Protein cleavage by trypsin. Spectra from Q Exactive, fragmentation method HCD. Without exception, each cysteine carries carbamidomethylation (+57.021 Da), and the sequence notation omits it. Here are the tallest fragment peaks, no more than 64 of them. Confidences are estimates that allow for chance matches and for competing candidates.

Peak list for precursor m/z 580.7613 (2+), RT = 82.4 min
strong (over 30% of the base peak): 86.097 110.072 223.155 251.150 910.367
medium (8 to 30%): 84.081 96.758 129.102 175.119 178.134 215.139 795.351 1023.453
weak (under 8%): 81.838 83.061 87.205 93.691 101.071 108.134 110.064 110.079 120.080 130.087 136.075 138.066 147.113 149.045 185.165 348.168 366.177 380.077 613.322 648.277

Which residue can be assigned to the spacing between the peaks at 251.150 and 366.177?
That is a gap of 115.027, so it matches aspartate (D) (residue mass 115.027).

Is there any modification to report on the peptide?
Negative.

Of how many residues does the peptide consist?
Residue count: 9.

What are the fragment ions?
m/z 175.119: y1
m/z 648.277: y5
m/z 795.351: y6
m/z 910.367: y7
m/z 1023.453: y8
m/z 251.150: b2
m/z 366.177: b3
m/z 348.168: b3-H2O
m/z 223.155: a2
m/z 86.097: immonium L/I
m/z 110.072: immonium H
m/z 120.080: immonium F

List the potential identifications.
HIDFSPCER - very high, 99%

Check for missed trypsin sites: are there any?
No site was missed.

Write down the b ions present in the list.
b2 and b3.

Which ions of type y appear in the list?
y1, y5, y6, y7 and y8.